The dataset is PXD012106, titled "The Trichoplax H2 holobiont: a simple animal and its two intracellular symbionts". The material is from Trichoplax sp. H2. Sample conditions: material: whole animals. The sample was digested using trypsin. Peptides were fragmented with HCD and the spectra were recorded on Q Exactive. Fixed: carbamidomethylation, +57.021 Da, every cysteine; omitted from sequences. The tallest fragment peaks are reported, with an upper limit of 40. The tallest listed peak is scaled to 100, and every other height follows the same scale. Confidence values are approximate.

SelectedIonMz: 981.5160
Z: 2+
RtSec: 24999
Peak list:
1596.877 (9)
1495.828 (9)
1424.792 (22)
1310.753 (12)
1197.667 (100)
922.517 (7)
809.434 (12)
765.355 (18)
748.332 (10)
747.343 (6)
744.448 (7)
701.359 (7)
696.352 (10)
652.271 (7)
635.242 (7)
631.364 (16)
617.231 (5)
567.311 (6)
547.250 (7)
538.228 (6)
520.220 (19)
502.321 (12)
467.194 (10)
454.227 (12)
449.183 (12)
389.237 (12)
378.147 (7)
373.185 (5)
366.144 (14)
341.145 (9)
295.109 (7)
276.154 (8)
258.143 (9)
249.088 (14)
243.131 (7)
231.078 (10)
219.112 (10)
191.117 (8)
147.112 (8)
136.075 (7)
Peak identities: y1 +K at 147.11; y2 +E at 276.15; y3 +L at 389.24; y4 +L at 502.32; y5 +E at 631.36; y6 +I at 744.45; y10 at 1197.67; y11 +L at 1310.75; y12 +N at 1424.79; y13 +A at 1495.83; y14 +T at 1596.88; b2 +AF at 219.11; b3 +M[Oxidation] at 366.14; b4 +T at 467.19; b5 +A at 538.23; b6 +N at 652.27; b7 +L at 765.36; y2-18 at 258.14; b4-18 at 449.18; b5-18 at 520.22; b6-17 at 635.24; b7-64 at 701.36; b7-18 at 747.34; b7-17 at 748.33; a2 at 191.12; internal-M[Oxidation]T-18 at 231.08; internal-EL at 243.13; internal-M[Oxidation]T at 249.09; internal-FM[Oxidation] at 295.11; internal-PNE at 341.15; internal-LPNE at 454.23; internal-PNELI at 567.31; internal-PNELIE at 696.35
Peptide call: AFM[Oxidation]TANLPNELIELLEK
Estimated confidence: 0.99
Mods: oxidation on M3
Chemical formula: C88H144N20O28S
Precursor error: -0.3 ppm
Explained intensity: 90%
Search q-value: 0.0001
Measured neutral mass: 1961.017 Da
Order not fixed by the main ion series: A1-F2, P8-L11